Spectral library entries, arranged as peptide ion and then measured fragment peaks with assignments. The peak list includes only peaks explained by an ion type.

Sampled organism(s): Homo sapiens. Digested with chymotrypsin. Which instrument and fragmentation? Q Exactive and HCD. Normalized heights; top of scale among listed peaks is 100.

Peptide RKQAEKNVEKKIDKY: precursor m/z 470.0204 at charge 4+
  136.076,100 "imm. Y"
  182.081,51 "y1"
  244.128,14 "internal-DK"
  285.203,10 "b2"
  310.175,16 "y2"
  325.181,11 "y5-NH3(2+)"
  333.695,17 "y5(2+)"
  357.213,7 "internal-VEK"
  371.221,24 "b6(2+)"
  389.228,8 "y6-NH3(2+)"
  397.742,30 "y6(2+)"
  404.565,8 "b10(3+)"
  413.261,7 "b3"
  419.237,10 "b7-H2O(2+)"
  419.732,10 "b7-NH3(2+)"
  425.205,10 "y3"
  428.243,16 "b7(2+)"
  447.264,25 "b11(3+)"
  465.518,38 "precursor-H2O(4+)"
  465.765,81 "precursor-NH3(4+)"
  466.016,54 "precursor-NH3(4+)+i"
  477.777,19 "b8(2+)"
  484.303,7 "b4"
  484.958,8 "b12(3+)"
  485.304,17 "internal-VEKK"
  523.302,19 "b13(3+)"
  533.788,12 "b9-NH3(2+)"
  538.286,27 "y4"
  542.298,41 "b9(2+)"
  565.999,48 "b14(3+)"
  566.333,61 "b14(3+)+i"
  568.818,9 "y9(2+)"
  606.346,23 "b10(2+)"
  632.866,11 "y10(2+)"
  666.381,21 "y5"
  726.931,7 "b12(2+)"
  741.434,11 "b6"
  784.449,13 "b13(2+)"
  794.474,9 "y6"
How sure: 0.99

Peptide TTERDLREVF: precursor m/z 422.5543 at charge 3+
  120.081,58 "imm. F"
  166.086,33 "y1"
  175.108,11 "a2"
  203.102,7 "b2"
  436.732,8 "b7(2+)"
  467.760,10 "y7(2+)"
  470.237,7 "b4-H2O"
  492.249,9 "b8-H2O(2+)"
  501.254,37 "b8(2+)"
  502.229,6 "internal-TERD"
  523.273,10 "y8-H2O(2+)"
  532.280,56 "y8(2+)"
  550.787,11 "b9(2+)"
  573.798,9 "y9-H2O(2+)"
  582.803,100 "y9(2+)"
  603.274,7 "b5"
  663.382,11 "y5"
How sure: 0.99

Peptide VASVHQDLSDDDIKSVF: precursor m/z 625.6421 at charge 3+
  120.081,100 "imm. F"
  143.118,76 "a2"
  159.113,15 "internal-SV-CO"
  166.086,98 "y1"
  171.113,69 "b2"
  187.108,15 "internal-SV"
  201.124,11 "internal-LS"
  203.066,11 "internal-SD"
  231.061,8 "internal-DD"
  242.186,10 "internal-IK"
  258.144,9 "b3"
  315.202,8 "internal-KSV"
  324.166,15 "internal-SVH"
  346.087,15 "internal-DDD"
  360.179,8 "b7-H2O(2+)"
  369.181,15 "b7(2+)"
  381.151,13 "internal-HQD"
  433.121,13 "internal-SDDD"
  480.281,37 "y4"
  593.367,17 "y5"
  618.778,8 "y11-NH3(2+)"
  622.333,9 "b6"
  708.396,11 "y6"
  737.357,44 "b7"
  759.854,8 "y13(2+)"
  796.880,26 "b15-H2O(2+)"
  805.884,15 "b15(2+)"
  823.418,13 "y7"
  850.439,21 "b8"
  938.456,14 "y8"
  1025.478,12 "y9"
  1282.557,20 "b12"
  1395.639,14 "b13"
How sure: 0.99